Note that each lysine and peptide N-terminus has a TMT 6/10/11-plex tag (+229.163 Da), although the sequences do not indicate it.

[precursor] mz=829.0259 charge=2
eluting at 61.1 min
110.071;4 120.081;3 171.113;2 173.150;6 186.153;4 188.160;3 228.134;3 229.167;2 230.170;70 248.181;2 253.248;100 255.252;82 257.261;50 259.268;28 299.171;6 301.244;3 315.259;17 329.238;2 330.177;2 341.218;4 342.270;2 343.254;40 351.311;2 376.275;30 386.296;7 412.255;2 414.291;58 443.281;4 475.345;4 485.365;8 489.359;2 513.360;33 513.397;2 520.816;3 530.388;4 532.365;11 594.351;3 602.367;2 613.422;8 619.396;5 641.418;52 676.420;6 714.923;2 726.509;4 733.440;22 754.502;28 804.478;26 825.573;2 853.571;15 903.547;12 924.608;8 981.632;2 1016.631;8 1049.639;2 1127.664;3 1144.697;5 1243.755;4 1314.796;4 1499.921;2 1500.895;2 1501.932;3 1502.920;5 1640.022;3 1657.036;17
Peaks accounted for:
y_1 +K 376.275
y_2 +V 475.345
y_3 +G 532.365
y_4 +S 619.396
y_5 +G 676.420
y_6 +G 733.440
y_7 +A 804.478
y_8 +V 903.547
y_9 +L 1016.631
y_10 +Q 1144.697
y_11 +V 1243.755
y_12 +A 1314.796
b_1 +L 343.254
b_2 +A 414.291
b_3 +V 513.360
b_4 +Q 641.418
b_5 +L 754.502
b_6 +V 853.571
b_7 +A 924.608
b_8 +G 981.632
y_4-NH3 602.367
y_10-NH3 1127.664
a_1 315.259
a_2 386.296
a_3 485.365
a_4 613.422
a_5 726.509
a_6 825.573
precursor 1657.036
internal AV 171.113
internal VQ 228.134
internal AVQ 299.171
internal VQL 341.218
internal AVQL 412.255
whole tag 230.170
Sequence: LAVQLVAGGSGVK - 0.99
Modified residues: only the fixed ones
Chemical formula: C69[13C]8H135N17[15N]2O20
Mass error: +2.0 ppm
Cleavages seen: 12 of 12
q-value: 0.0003
Measured neutral mass: 1656.037 Da
Order not shown by the fragments: none

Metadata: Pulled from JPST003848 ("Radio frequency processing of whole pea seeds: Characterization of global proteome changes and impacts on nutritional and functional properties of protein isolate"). The sample under study is from Lathyrus oleraceus subsp. oleraceus. enzyme=trypsin. Recorded on Q Exactive.